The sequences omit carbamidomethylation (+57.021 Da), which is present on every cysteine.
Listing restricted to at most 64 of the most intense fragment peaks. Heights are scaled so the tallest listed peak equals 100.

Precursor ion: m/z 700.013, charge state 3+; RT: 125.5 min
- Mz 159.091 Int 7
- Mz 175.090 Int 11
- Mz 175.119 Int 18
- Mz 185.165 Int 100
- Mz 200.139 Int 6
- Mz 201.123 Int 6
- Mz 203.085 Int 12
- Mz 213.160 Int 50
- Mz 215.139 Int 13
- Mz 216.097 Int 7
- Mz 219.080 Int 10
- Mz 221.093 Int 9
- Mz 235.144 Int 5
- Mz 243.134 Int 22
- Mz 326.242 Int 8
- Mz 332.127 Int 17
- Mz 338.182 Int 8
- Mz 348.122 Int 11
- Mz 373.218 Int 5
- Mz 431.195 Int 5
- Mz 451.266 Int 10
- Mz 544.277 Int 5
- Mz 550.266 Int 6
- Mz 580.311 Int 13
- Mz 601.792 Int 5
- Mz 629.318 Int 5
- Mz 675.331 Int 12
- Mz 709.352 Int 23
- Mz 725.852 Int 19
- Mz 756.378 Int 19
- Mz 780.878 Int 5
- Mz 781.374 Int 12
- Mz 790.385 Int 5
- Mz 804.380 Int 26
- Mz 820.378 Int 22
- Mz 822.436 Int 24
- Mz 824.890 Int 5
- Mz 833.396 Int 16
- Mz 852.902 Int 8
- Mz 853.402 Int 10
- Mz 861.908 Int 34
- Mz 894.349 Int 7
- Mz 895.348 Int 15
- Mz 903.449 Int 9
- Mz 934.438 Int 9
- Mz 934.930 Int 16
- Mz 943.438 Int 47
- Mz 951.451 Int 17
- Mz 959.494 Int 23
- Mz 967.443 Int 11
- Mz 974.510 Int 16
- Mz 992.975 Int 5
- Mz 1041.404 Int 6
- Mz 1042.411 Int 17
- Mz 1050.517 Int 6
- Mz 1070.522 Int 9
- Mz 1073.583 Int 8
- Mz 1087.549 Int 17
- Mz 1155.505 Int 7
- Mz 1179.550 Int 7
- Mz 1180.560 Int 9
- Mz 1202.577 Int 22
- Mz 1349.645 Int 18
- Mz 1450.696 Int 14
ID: LVYGSQTFDQHLEELYR 99%
Modified residues: none
Formula: C95H140N24O30
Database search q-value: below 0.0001
Source protein: Twitching mobility protein (pilU, O67906)
Taxon: Aquifex aeolicus
Measured neutral mass: 2097.017 Da
Ion assignments: 175.119: y1, 338.182: y2, 451.266: y3, 580.311: y4, 709.352: y5, 822.436: y6, 959.494: y7, 1087.549: y8, 544.277: y8++, 1202.577: y9, 601.792: y9++, 1349.645: y10, 675.331: y10++, 1450.696: y11, 725.852: y11++, 833.396: y13++, 861.908: y14++, 943.438: y15++, 992.975: y16++, 213.160: b2, 1070.522: y8-NH3, 780.878: y12-H2O++, 781.374: y12-NH3++, 824.890: y13-NH3++, 852.902: y14-H2O++, 853.402: y14-NH3++, 934.438: y15-H2O++, 934.930: y15-NH3++, 185.165: a2, 215.139: int. LE-CO, 216.097: int. SQ, 221.093: int. YG, 243.134: int. LE
Likely interfering peptide: AMEVFPM[Oxidation]WAGSR (2+, m/z 699.32): 203.085: b2, 332.127: b3, 431.195: b4, 820.378: y7, 967.443: y8

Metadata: The biological source of the sample is Aquifex aeolicus. Cleaved with trypsin. Acquisition: HCD on Q Exactive.